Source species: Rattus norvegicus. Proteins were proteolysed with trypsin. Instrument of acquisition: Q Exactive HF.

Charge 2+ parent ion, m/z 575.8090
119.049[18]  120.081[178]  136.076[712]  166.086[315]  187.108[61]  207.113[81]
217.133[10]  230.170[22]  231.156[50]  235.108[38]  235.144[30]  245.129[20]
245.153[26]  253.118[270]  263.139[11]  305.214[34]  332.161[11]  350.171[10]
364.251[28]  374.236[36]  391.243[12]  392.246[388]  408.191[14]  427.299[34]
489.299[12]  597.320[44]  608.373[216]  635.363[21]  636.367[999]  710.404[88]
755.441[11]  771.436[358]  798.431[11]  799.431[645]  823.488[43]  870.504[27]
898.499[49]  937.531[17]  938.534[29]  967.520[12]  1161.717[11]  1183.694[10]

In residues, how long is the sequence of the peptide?
Residues: 7.

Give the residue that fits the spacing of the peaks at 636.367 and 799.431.
The match is tyrosine (Y): gap 163.064, residue mass 163.063.

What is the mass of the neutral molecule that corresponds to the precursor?
1149.603 Da = 2 × (m/z − 1.00728).

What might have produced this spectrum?
[TMTpro]-SPFYVSF (prob. 99%)

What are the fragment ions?
166.086  y1
253.118  y2
392.246  b1
489.299  b2
636.367  b3
799.431  b4
898.499  b5
235.108  y2-H2O
967.520  b6-H2O
364.251  a1
608.373  a3
771.436  a4
870.504  a5
187.108  int. VS
217.133  int. PF-CO
235.144  int. YV-CO
245.129  int. PF
263.139  int. YV
332.161  int. YVS-H2O
350.171  int. YVS
408.191  int. PFY
120.081  immonium F
136.076  immonium Y
305.214  cleaved tag

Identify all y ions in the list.
y1 and y2.

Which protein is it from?
Mitochondrial glutamate carrier 1 (Slc25a22, A0A0G2K5L2), residues 223 to 229.

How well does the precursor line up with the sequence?
The m/z should be 575.8088 in theory, so the error is +0.3 ppm.

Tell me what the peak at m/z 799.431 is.
What appears at m/z 799.431 is b4, namely the first 4 residues (SPFY), charge 1+.